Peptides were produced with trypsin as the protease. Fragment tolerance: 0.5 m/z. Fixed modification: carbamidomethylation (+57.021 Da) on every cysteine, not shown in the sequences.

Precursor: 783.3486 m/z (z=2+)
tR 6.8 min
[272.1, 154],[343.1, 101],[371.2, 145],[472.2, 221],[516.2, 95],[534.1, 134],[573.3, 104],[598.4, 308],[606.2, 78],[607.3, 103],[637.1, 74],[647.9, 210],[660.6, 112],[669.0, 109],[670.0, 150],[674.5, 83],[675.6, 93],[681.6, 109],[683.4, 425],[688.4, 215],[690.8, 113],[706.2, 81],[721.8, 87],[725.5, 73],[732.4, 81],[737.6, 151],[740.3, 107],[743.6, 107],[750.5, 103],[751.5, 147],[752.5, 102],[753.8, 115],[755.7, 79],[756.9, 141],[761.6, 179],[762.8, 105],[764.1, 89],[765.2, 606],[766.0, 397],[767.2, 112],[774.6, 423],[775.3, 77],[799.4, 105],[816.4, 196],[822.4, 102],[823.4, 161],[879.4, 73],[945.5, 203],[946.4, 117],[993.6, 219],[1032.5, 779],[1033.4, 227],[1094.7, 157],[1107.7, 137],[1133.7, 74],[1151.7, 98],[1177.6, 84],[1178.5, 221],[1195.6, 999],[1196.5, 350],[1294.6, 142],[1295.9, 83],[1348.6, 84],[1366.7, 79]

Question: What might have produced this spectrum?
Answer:
1) TVAVYSEQDTGQMH, 99%

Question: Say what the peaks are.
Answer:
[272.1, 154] [b3+],[343.1, 101] [unassigned],[371.2, 145] [b4+],[472.2, 221] [y4+],[516.2, 95] [unassigned],[534.1, 134] [unassigned],[573.3, 104] [y5+],[598.4, 308] [y10++],[606.2, 78] [unassigned],[607.3, 103] [unassigned],[637.1, 74] [unassigned],[647.9, 210] [y11++],[660.6, 112] [unassigned],[669.0, 109] [unassigned],[670.0, 150] [unassigned],[674.5, 83] [unassigned],[675.6, 93] [unassigned],[681.6, 109] [unassigned],[683.4, 425] [y12++],[688.4, 215] [y6+],[690.8, 113] [unassigned],[706.2, 81] [unassigned],[721.8, 87] [unassigned],[725.5, 73] [unassigned],[732.4, 81] [b7-H2O+],[737.6, 151] [unassigned],[740.3, 107] [unassigned],[743.6, 107] [unassigned],[750.5, 103] [b7+],[751.5, 147] [unassigned],[752.5, 102] [unassigned],[753.8, 115] [unassigned],[755.7, 79] [unassigned],[756.9, 141] [unassigned],[761.6, 179] [unassigned],[762.8, 105] [unassigned],[764.1, 89] [unassigned],[765.2, 606] [unassigned],[766.0, 397] [unassigned],[767.2, 112] [unassigned],[774.6, 423] [precursor-H2O++],[775.3, 77] [unassigned],[799.4, 105] [y7-NH3+],[816.4, 196] [y7+],[822.4, 102] [unassigned],[823.4, 161] [unassigned],[879.4, 73] [unassigned],[945.5, 203] [y8+],[946.4, 117] [y8+ M+1],[993.6, 219] [b9+],[1032.5, 779] [y9+],[1033.4, 227] [y9+ M+1],[1094.7, 157] [b10+],[1107.7, 137] [unassigned],[1133.7, 74] [b11-H2O+],[1151.7, 98] [b11+],[1177.6, 84] [unassigned],[1178.5, 221] [y10-NH3+],[1195.6, 999] [y10+],[1196.5, 350] [y10+ M+1],[1294.6, 142] [y11+],[1295.9, 83] [unassigned],[1348.6, 84] [y12-NH3+],[1366.7, 79] [unassigned]